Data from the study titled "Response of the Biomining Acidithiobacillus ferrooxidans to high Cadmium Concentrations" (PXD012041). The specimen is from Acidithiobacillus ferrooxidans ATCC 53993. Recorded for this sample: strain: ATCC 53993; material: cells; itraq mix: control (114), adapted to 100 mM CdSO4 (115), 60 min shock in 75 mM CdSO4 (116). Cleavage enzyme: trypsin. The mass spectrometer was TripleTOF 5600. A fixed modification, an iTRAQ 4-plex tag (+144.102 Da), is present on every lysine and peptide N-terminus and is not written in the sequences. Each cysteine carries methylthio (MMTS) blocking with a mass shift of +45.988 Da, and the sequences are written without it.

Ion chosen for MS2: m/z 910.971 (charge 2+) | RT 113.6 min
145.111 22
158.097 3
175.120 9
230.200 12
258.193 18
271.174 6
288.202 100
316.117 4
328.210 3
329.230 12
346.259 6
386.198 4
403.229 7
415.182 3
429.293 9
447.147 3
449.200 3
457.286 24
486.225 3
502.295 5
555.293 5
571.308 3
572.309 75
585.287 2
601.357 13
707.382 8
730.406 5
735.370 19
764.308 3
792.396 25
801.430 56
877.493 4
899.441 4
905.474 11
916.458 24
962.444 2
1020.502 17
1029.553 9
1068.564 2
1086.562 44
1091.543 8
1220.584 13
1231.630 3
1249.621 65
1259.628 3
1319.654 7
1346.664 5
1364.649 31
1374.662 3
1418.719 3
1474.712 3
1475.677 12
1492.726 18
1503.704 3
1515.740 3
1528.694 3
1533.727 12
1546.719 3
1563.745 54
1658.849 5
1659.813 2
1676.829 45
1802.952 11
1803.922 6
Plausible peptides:
* LAQDYGIDAEVVDLR (very high)
Modifications: only the fixed ones
Molecular formula: C77[13C]3H129N20[15N]O27
Calculated monoisotopic mass: 1819.9438 Da
Explained intensity: 85%
Bond coverage: 14 of 14
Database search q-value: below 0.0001
Neutral mass: 1819.927 Da
Assignments:
- 175.120: y1
- 288.202: y2
- 403.229: y3
- 502.295: y4
- 601.357: y5
- 730.406: y6
- 801.430: y7
- 916.458: y8
- 1029.553: y9
- 1086.562: y10
- 1249.621: y11
- 1364.649: y12
- 1492.726: y13
- 1563.745: y14
- 258.193: b1
- 329.230: b2
- 457.286: b3
- 572.309: b4
- 735.370: b5
- 792.396: b6
- 905.474: b7
- 1020.502: b8
- 1091.543: b9
- 1220.584: b10
- 1319.654: b11
- 1418.719: b12
- 1533.727: b13
- 271.174: y2-NH3
- 386.198: y3-NH3
- 899.441: y8-NH3
- 1068.564: y10-H2O
- 1231.630: y11-H2O
- 1346.664: y12-H2O
- 1474.712: y13-H2O
- 1475.677: y13-NH3
- 1546.719: y14-NH3
- 555.293: b4-NH3
- 1515.740: b13-H2O
- 230.200: a1
- 429.293: a3
- 707.382: a5
- 415.182: int. DAEV
- 449.200: int. DYGI